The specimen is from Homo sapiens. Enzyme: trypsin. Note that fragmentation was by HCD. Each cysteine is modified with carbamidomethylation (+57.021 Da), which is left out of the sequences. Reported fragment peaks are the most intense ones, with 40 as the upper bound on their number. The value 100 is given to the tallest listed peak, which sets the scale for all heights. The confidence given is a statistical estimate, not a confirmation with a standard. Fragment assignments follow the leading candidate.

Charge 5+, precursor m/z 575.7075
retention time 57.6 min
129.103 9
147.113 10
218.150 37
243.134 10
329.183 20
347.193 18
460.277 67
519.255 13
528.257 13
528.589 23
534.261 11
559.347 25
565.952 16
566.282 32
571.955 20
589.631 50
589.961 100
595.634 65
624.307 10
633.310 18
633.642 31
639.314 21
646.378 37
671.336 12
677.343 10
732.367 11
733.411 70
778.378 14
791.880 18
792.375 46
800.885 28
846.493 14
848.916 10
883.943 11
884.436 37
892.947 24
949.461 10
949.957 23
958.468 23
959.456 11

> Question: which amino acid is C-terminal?
Lysine, symbol K.

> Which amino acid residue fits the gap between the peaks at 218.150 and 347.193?
Gap: 129.043 | Match: glutamate (E) | Residue mass: 129.043

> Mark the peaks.
147.113	y(1) +K
218.150	y(2) +A
347.193	y(3) +E
460.277	y(4) +L
559.347	y(5) +V
646.378	y(6) +S
733.411	y(7) +S
846.493	y(8) +L
800.885	b(12)++
534.261	b(12)+++
571.955	b(13)+++ +L
892.947	b(14)++ +A
595.634	b(14)+++
958.468	b(15)++ +M
639.314	b(15)+++
129.103	y(1)-H2O
329.183	y(3)-H2O
791.880	b(12)-H2O++
792.375	b(12)-NH3++
848.916	b(13)-NH3++
883.943	b(14)-H2O++
884.436	b(14)-NH3++
949.461	b(15)-H2O++
949.957	b(15)-NH3++
243.134	int. LE

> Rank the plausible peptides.
QQEHEVQWLREHLAMLLSSVLEAK
Confidence in the match: almost certain

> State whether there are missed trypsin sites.
The count is 1, after R10.

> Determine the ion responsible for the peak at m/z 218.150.
The ion at m/z 218.150 is y(2), corresponding to the last 2 residues (AK), charge 1+.